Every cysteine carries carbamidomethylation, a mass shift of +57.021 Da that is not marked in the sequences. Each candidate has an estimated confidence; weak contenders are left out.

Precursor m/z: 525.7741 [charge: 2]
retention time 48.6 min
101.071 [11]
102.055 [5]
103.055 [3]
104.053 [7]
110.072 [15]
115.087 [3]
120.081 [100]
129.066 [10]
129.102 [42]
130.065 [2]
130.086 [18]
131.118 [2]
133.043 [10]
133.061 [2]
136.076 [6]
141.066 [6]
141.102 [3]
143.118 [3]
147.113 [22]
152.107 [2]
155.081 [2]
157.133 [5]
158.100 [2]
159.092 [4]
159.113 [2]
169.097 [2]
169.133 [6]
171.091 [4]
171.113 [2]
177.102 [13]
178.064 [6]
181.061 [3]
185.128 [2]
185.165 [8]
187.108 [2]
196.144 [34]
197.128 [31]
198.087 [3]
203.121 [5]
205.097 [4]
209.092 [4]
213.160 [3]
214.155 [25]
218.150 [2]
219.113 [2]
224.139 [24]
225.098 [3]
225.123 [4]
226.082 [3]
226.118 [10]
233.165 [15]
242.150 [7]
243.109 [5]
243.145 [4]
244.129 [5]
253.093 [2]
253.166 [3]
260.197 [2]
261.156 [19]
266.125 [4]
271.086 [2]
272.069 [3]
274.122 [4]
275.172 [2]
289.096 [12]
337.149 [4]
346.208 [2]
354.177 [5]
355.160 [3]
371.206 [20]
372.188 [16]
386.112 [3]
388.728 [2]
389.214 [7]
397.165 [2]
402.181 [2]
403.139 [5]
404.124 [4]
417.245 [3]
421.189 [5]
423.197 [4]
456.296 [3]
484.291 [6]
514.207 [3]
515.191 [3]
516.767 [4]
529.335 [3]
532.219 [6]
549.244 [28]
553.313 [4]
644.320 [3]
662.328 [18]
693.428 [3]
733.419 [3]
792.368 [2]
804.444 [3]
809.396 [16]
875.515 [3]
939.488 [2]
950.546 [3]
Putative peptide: QLFLCQNK
How sure: almost certain, 99%
Molecular formula: C46H75N13O13S
Matched intensity: 57%
Bonds covered: 6 of 7
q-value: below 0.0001
From protein: Leucine-rich repeat-containing protein 19 (Lrrc19, Q8BZT5)
Residues: 123-130
Observed mass: 1049.534 Da
Peak annotations:
120.081: F immonium
129.102: y1-H2O
549.244: y4
214.155: a2
224.139: b2-H2O
147.113: y1
371.206: b3-H2O
261.156: y2
662.328: b5
130.086: y1-NH3
809.396: y6
372.188: b3-NH3
289.096: internal-CQ
101.071: a1
133.043: C(cam) immonium
389.214: b3
242.150: b2
484.291: b4-H2O
532.219: y4-NH3
243.109: internal-QN
403.139: internal-CQN
244.129: y2-NH3
421.189: internal-FLC
225.123: b2-NH3
516.767: precursor-H2O++
274.122: internal-LC
243.145: y2-H2O
644.320: b5-H2O
402.181: internal-LCQ
792.368: y6-NH3

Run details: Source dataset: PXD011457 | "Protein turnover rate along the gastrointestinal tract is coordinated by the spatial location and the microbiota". The sample under study is from Mus musculus. The sample: fraction: SAX fraction pH 11. Proteins were digested with trypsin. Fragment ions were generated by HCD.